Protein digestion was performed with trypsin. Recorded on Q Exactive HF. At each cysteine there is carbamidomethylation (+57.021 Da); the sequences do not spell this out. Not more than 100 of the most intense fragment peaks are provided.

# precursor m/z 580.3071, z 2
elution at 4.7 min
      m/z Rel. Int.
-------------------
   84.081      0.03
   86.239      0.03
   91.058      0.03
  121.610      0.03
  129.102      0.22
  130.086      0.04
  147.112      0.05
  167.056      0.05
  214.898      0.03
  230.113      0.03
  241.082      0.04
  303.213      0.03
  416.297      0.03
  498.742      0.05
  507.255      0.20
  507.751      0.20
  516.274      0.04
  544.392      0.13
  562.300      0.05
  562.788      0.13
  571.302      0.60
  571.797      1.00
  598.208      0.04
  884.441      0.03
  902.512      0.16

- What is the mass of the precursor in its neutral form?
  First m/z − 1.00728, then × 2: 1158.600 Da.

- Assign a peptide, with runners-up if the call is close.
  1. QEENDKLRK (prob. 99%)

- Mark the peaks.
  precursor-NH3^2 = 571.797; precursor-H2O^2 = 571.302; y1-H2O = 129.102; b8^2 = 507.255; y4 = 544.392; y1 = 147.112; b8-NH3^2 = 498.742; b2-NH3 = 241.082; b5-H2O = 598.208; y8^2 = 516.274; y1-NH3 = 130.086; y3 = 416.297; a2 = 230.113; immonium K-NH3 = 84.081; y2 = 303.213

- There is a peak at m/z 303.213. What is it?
  Assignment for m/z 303.213: y2, i.e. the last 2 residues (RK), charge 1+.

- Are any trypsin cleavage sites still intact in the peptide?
  Missed after K6 and R8; count 2.

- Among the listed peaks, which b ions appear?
  b8.

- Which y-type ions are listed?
  y1, y2, y3, y4 and y8.